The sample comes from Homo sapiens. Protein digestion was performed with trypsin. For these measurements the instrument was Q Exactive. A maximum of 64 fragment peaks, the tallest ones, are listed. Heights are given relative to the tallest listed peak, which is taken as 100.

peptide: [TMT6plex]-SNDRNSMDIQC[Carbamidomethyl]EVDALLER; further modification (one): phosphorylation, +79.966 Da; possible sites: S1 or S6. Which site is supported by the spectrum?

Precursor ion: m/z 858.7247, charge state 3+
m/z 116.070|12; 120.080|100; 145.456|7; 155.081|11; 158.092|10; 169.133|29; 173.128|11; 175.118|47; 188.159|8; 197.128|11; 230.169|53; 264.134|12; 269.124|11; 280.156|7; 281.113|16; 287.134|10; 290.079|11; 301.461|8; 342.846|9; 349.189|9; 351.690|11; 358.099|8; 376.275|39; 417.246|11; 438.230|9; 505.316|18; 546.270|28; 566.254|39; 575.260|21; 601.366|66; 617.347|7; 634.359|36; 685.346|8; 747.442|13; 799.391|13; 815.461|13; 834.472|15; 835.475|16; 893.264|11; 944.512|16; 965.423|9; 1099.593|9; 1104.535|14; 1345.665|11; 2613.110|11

The position is S6, as in [TMT6plex]-SNDRNS[Phospho]MDIQC[Carbamidomethyl]EVDALLER. It is S6, and not S1, that fits b4^2+ at 351.690 and b3 at 546.270.

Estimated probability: 99%
Explained peaks:
601.37: y5
230.17: tag ion
175.12: y1
566.25: b8-H3PO4^2+
546.27: b3
944.51: y8
1104.54: y9
815.46: y7
799.39: b5-NH3
351.69: b4^2+
1345.67: y11
417.25: y3
158.09: y1-NH3
287.13: y2-NH3
685.35: b4-NH3